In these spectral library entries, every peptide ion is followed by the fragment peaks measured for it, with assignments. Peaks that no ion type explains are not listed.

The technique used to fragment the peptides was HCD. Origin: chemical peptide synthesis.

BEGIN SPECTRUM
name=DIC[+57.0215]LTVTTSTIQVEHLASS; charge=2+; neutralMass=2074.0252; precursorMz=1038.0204
#M/Z  norm. int.  annotation
133.043  18  immonium C(cam)
201.123  15  a(2)+
375.171  13  int(C[+57.0215]LT)
389.148  74  b(3)+
502.237  13  b(4)+
603.281  17  b(5)+
643.310  15  y(6)+
684.339  15  b(6)-H2O+
742.369  16  y(7)+
983.504  14  y(9)+
1171.596  16  y(11)+
1272.644  37  y(12)+
1373.688  100  y(13)+
1472.751  44  y(14)+
1573.801  79  y(15)+
END SPECTRUM
Match probability: 0.99

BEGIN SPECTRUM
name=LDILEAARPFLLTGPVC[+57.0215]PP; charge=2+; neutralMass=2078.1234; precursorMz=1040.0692
#M/Z  norm. int.  annotation
116.071  4  y(1)+
213.123  100  y(2)+
254.149  2  int(GPV)
258.091  2  int(C[+57.0215]P)
342.202  2  b(3)+
355.144  2  y(3)-H2O+
355.197  1  int(TGPV)
357.159  4  int(PVC[+57.0215])
373.154  17  y(3)+
414.180  4  int(GPVC[+57.0215])
455.287  1  b(4)+
569.275  3  y(5)+
584.329  1  b(5)+
626.296  4  y(6)+
655.368  1  b(6)+
726.407  1  b(7)+
727.344  2  y(7)+
746.930  3  b(14)-H2O++
755.932  1  b(14)++
804.463  3  b(15)++
840.424  2  y(8)+
853.994  2  b(16)++
882.504  21  b(8)+
934.011  4  b(17)++
934.509  5  b(17)++ isotope
1126.628  3  b(10)+
1197.632  4  y(11)+
1239.711  11  b(11)+
1324.803  2  a(12)+
1352.795  16  b(12)+
1424.770  1  y(13)+
1435.826  1  b(13)-H2O+
1453.841  14  b(13)+
1510.863  11  b(14)+
1678.990  3  a(16)+
1706.985  18  b(16)+
1849.992  1  b(17)-NH3+
1867.014  29  b(17)+
1868.009  40  b(17)+ isotope
END SPECTRUM
Match probability: 0.99

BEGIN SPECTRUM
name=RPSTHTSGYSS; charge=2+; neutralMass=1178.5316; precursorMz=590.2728
#M/Z  norm. int.  annotation
136.076  5  immonium Y
175.072  3  y(2)-H2O+
193.082  16  y(2)+
251.102  3  int(YS)
254.161  4  b(2)+
308.124  6  int(SGY)
338.134  1  y(3)-H2O+
340.677  6  b(6)++
356.145  4  y(3)+
375.188  6  b(7)-H2O++
384.193  8  b(7)++
395.156  6  y(4)-H2O+
403.699  12  b(8)-H2O++
409.171  2  int(TSGY)
412.704  39  b(8)++
413.167  3  y(4)+
442.240  4  b(4)+
482.189  2  y(5)-H2O+
485.230  7  b(9)-H2O++
494.236  100  b(9)++
500.199  7  y(5)+
528.746  57  b(10)-H2O++
537.752  100  b(10)++
551.304  1  a(5)+
579.300  22  b(5)+
581.268  96  precursor-H2O++
583.237  1  y(6)-H2O+
601.245  8  y(6)+
662.334  1  b(6)-H2O+
680.347  16  b(6)+
738.306  3  y(7)+
749.370  1  b(7)-H2O+
767.380  9  b(7)+
824.401  13  b(8)+
926.385  3  y(9)+
959.469  2  a(9)+
987.464  18  b(9)+
1023.441  3  y(10)+
END SPECTRUM
Match probability: 0.99